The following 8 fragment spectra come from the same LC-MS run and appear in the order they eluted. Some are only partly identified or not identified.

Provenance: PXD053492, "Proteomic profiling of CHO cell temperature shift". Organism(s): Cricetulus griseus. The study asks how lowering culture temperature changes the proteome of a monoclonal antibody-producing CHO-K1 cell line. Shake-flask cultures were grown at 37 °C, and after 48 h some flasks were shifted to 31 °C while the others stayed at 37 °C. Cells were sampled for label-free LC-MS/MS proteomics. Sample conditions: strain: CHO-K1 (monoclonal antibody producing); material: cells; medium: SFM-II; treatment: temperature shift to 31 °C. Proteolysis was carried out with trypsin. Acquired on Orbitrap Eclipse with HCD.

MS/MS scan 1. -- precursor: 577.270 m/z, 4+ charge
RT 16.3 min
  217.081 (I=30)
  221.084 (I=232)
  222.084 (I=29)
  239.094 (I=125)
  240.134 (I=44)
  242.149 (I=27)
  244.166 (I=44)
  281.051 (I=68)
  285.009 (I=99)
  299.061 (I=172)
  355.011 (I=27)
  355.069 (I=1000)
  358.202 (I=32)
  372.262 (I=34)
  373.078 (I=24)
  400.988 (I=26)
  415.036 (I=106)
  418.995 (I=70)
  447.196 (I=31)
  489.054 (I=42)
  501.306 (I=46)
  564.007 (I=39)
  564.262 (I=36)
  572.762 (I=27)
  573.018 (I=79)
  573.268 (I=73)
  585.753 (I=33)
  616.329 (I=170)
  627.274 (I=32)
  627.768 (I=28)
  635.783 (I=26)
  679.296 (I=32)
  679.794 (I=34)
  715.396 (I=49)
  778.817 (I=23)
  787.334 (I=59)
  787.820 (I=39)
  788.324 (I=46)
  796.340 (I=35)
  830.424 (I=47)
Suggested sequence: QKQEEGKEDDTSTDVDEKPK - 90%
Formula: C93H152N26O42
Monoisotopic mass: 2305.0557 Da
Backbone bonds with an ion: 6 of 19
Organism: Cricetulus griseus
Peak assignments: 240.134 is b_2-NH3+ | 242.149 is y_4-H2O++ | 244.166 is y_2+ | 358.202 is y_6++ | 372.262 is y_3+ | 501.306 is y_4+ | 564.262 is b_15+++ | 572.762 is parent-H2O++++ | 573.018 is parent-NH3++++ | 573.268 is parent-NH3++++ isotope | 585.753 is b_10-NH3++ | 616.329 is y_5+ | 635.783 is b_11-H2O++ | 679.296 is b_12-H2O++ | 679.794 is b_12-NH3++ | 715.396 is y_6+ | 787.334 is b_14-H2O++ | 787.820 is b_14-NH3++ | 788.324 is b_14-NH3++ isotope | 796.340 is b_14++ | 830.424 is y_7+

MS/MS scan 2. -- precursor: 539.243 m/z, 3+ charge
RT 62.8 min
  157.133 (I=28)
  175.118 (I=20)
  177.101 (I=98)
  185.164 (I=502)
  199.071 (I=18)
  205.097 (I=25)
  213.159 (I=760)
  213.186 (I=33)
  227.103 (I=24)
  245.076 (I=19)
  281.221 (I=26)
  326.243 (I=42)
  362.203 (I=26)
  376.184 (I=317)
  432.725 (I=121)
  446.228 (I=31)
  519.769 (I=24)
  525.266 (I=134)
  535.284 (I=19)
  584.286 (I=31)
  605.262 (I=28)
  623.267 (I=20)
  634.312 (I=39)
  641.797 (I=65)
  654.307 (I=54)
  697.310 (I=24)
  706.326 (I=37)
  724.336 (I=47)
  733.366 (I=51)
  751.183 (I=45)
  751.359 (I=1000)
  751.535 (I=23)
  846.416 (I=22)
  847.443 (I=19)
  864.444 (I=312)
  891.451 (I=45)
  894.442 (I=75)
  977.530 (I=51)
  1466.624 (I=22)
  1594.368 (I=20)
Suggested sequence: GFEDEFGTVSDKER - 90%
Formula: C69H102N18O27
Monoisotopic mass: 1614.7162 Da
Backbone bonds with an ion: 7 of 13
Organism: Cricetulus griseus
Peak assignments: 175.118 is y_1+ | 177.101 is a_2+ | 205.097 is b_2+ | 446.228 is y_8++ | 519.769 is y_9++ | 584.286 is y_10++ | 634.312 is y_5+ | 641.797 is y_11++ | 697.310 is y_12-H2O++ | 706.326 is y_12++ | 891.451 is y_8+

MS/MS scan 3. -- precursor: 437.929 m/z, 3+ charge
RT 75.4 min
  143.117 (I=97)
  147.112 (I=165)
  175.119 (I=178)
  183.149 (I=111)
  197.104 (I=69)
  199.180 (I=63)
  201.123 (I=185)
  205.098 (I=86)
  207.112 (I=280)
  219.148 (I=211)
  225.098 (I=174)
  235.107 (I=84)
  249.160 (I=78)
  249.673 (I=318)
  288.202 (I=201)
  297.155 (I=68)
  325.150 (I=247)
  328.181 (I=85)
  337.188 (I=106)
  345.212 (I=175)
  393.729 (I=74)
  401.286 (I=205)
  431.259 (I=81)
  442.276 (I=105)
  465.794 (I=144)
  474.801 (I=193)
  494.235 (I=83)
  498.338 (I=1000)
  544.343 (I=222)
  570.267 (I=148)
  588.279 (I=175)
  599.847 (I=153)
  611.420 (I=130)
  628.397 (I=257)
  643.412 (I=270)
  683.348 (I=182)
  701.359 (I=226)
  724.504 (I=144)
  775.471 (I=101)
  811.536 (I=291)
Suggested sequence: IYSHSLLPIIR - 99%
Formula: C62H102N16O15
Monoisotopic mass: 1310.7711 Da
Backbone bonds with an ion: 9 of 10
Peak assignments: 175.119 is y_1+ | 197.104 is int. SH-CO | 201.123 is int. SL | 225.098 is int. SH | 249.160 is a_2+ | 249.673 is y_4++ | 288.202 is y_2+ | 401.286 is y_3+ | 465.794 is y_8-H2O++ | 474.801 is y_8++ | 498.338 is y_4+ | 570.267 is b_5-H2O+ | 588.279 is b_5+ | 599.847 is y_10++ | 611.420 is y_5+ | 683.348 is b_6-H2O+ | 701.359 is b_6+ | 724.504 is y_6+ | 811.536 is y_7+

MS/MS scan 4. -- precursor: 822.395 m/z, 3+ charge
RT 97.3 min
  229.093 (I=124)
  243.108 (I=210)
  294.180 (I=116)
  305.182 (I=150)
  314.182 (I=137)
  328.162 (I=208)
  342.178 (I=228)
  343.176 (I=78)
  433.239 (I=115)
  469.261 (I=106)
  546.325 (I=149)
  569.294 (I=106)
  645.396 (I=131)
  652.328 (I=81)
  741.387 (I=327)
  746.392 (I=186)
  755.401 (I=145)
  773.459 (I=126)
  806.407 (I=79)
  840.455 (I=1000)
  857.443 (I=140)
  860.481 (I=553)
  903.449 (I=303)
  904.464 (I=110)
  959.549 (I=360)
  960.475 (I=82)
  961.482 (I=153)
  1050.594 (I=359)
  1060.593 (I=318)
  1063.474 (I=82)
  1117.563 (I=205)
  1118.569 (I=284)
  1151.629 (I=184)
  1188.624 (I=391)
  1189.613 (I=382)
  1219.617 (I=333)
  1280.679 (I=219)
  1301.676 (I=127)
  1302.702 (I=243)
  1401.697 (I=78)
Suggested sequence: AIQESLLTTMEGQC[+57.0215]PGALSESSR - 60%
Peak assignments: 806.407 is y_8+ | 903.449 is y_9+ | 1063.474 is y_10+

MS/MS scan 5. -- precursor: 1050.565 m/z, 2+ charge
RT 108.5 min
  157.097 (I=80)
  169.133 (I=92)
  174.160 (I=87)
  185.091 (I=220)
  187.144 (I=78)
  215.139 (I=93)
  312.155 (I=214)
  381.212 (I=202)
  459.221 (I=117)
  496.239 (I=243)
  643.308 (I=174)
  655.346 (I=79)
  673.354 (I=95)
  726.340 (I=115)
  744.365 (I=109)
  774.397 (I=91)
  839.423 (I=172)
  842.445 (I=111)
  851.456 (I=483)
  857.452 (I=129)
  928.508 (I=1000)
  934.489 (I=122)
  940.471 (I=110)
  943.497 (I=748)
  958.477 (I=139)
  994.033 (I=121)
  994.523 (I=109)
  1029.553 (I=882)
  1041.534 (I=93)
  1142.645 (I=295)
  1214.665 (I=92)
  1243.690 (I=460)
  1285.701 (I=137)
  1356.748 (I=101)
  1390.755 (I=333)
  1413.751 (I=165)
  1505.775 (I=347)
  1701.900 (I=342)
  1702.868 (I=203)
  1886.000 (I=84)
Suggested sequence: LTPSPVDFTITPETLQNVK - 99%
Formula: C95H154N22O31
Monoisotopic mass: 2099.1150 Da
Backbone bonds with an ion: 9 of 18
Peak assignments: 157.097 is int. PS-CO | 185.091 is int. PS | 187.144 is a_2+ | 215.139 is b_2+ | 312.155 is int. PVD | 381.212 is b_4-H2O+ | 459.221 is int. PVDF | 496.239 is int. PSPVD | 643.308 is int. PSPVDF | 673.354 is int. PVDFTI | 839.423 is b_8-H2O+ | 842.445 is y_15-H2O++ | 851.456 is y_15++ | 857.452 is b_8+ | 928.508 is y_8+ | 934.489 is y_17-H2O++ | 940.471 is b_9-H2O+ | 943.497 is y_17++ | 958.477 is b_9+ | 994.033 is y_18++ | 1029.553 is y_9+ | 1142.645 is y_10+ | 1243.690 is y_11+ | 1390.755 is y_12+ | 1505.775 is y_13+ | 1701.900 is y_15+ | 1886.000 is y_17+

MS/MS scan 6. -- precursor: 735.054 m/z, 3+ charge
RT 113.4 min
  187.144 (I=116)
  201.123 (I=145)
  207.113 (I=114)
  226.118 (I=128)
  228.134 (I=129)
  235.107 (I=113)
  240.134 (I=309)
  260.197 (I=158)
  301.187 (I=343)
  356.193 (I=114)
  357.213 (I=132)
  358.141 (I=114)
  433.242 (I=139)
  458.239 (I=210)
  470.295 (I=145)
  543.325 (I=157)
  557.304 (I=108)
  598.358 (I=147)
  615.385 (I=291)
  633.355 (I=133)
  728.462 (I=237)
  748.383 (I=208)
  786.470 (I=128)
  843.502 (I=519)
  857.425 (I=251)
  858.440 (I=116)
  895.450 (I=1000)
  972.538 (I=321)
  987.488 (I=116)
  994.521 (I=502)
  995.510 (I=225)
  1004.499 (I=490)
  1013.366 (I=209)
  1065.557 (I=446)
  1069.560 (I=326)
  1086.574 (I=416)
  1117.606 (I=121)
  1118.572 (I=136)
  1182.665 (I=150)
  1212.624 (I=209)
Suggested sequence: DKLLQGDSFLNEDLNQLIK - 99%
Formula: C97H159N25O33
Monoisotopic mass: 2202.1532 Da
Backbone bonds with an ion: 12 of 18
Peak assignments: 187.144 is y_3++ | 207.113 is int. SF-CO | 226.118 is b_2-H2O+ | 228.134 is int. LN | 235.107 is int. SF | 260.197 is y_2+ | 356.193 is int. LNQ | 357.213 is b_3+ | 470.295 is b_4+ | 598.358 is b_5+ | 615.385 is y_5+ | 728.462 is y_6+ | 843.502 is y_7+ | 857.425 is b_8+ | 858.440 is y_15-H2O++ | 972.538 is y_8+ | 987.488 is b_9-NH3+ | 1004.499 is b_9+ | 1069.560 is y_9-NH3+ | 1086.574 is y_9+ | 1117.606 is b_10+
Probable second peptide in the scan: GSIFAVFDSIQSAK [z=2] - 433.242 is y_4+ | 633.355 is y_6+ | 748.383 is y_7+ | 895.450 is y_8+ | 994.521 is y_9+ | 1065.557 is y_10+ | 1212.624 is y_11+

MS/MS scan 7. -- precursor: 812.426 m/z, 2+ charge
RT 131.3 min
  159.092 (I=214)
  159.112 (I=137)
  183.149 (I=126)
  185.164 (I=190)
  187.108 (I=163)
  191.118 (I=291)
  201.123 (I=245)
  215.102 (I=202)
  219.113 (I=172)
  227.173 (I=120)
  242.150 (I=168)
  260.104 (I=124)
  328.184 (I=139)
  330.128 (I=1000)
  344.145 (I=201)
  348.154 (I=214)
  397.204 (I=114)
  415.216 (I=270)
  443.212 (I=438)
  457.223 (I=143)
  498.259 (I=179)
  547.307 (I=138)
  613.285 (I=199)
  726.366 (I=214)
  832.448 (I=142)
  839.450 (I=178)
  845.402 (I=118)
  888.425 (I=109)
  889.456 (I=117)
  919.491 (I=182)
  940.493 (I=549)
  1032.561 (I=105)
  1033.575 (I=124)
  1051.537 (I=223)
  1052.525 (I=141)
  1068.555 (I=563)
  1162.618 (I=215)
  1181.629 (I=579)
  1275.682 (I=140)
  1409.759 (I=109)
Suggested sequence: VDDILQTLLDSTYK - 99%
Formula: C72H118N16O26
Monoisotopic mass: 1622.8403 Da
Backbone bonds with an ion: 9 of 13
Peak assignments: 187.108 is a_2+ | 215.102 is b_2+ | 227.173 is int. IL | 242.150 is int. LQ | 330.128 is b_3+ | 344.145 is int. DDI | 415.216 is a_4+ | 443.212 is b_4+ | 498.259 is y_4+ | 613.285 is y_5+ | 726.366 is y_6+ | 839.450 is y_7+ | 940.493 is y_8+ | 1051.537 is y_9-NH3+ | 1068.555 is y_9+ | 1181.629 is y_10+ | 1409.759 is y_12+

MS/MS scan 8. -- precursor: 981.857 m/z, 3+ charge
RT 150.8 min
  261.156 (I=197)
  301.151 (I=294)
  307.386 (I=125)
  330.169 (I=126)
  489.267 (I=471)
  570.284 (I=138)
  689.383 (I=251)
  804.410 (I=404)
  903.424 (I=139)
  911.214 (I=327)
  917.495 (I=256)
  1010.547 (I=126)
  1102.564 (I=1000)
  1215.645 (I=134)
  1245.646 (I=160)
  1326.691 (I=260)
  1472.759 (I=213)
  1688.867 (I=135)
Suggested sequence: NSVSSLLSQLTDLLEQLGQLDTVDLNK - 90%
Formula: C126H215N33O47
Monoisotopic mass: 2942.5448 Da
Backbone bonds with an ion: 7 of 26
Peak assignments: 261.156 is y_2+ | 301.151 is b_3+ | 489.267 is y_4+ | 570.284 is b_6-H2O+ | 689.383 is y_6+ | 804.410 is y_7+ | 917.495 is y_8+ | 1326.691 is y_12-NH3+ | 1472.759 is y_13+